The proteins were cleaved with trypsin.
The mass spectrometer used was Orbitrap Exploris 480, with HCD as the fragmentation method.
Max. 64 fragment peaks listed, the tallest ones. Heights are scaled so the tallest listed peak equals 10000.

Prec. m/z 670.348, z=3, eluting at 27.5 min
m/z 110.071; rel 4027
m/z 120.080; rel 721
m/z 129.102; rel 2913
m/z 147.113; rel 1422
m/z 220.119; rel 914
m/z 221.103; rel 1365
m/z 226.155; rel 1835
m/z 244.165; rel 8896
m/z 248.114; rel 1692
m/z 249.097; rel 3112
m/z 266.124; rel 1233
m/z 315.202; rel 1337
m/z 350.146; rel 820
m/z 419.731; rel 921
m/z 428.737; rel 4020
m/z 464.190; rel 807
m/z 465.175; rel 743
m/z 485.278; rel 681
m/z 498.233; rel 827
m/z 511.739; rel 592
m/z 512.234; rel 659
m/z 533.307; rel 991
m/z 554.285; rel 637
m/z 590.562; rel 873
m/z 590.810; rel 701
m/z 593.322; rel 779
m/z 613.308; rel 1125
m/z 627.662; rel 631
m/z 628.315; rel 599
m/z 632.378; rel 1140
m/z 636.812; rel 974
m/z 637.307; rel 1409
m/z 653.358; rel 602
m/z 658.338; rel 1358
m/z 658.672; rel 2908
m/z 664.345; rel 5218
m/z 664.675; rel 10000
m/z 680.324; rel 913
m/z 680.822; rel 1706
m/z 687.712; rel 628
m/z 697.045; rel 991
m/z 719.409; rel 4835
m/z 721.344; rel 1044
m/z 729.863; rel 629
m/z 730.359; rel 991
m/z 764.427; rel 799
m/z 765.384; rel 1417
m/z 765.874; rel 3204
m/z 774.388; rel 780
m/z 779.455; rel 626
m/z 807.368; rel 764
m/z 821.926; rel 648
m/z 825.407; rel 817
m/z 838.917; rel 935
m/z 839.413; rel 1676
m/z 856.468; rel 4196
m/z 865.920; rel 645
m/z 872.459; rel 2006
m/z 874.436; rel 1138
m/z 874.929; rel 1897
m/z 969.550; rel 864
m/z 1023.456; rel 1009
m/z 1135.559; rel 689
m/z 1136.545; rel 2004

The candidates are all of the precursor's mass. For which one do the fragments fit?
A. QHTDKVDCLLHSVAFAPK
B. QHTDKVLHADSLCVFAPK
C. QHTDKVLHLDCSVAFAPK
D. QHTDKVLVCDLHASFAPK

A

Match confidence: near certain, 99%
Labelled peaks:
110.071 → Imm-H
120.080 → Imm-F
129.102 → y1-H2O
147.113 → y1
226.155 → y2-H2O
244.165 → y2
248.114 → b2-H2O
249.097 → b2-NH3
266.124 → b2
315.202 → y3
350.146 → b3-NH3
419.731 → y8-H2O 2+
428.737 → y8 2+
464.190 → b4-H2O
465.175 → b4-NH3
485.278 → y9 2+
511.739 → b9-H2O 2+
512.234 → b9-NH3 2+
533.307 → y5
593.322 → y11 2+
627.662 → y17 3+
632.378 → y6
636.812 → b11-H2O 2+
637.307 → b11-NH3 2+
664.345 → p-H2O 3+
664.675 → p-NH3 3+
680.324 → b12-H2O 2+
680.822 → b12-NH3 2+
719.409 → y7
729.863 → b13-H2O 2+
730.359 → b13-NH3 2+
764.427 → y14 2+
765.384 → b14-H2O 2+
765.874 → b14-NH3 2+
774.388 → b14 2+
807.368 → b7-NH3
821.926 → y15 2+
838.917 → b15-H2O 2+
839.413 → b15-NH3 2+
856.468 → y8
872.459 → y16 2+
874.436 → b16-H2O 2+
874.929 → b16-NH3 2+
969.550 → y9
1023.456 → b9-NH3
1135.559 → b10-H2O
1136.545 → b10-NH3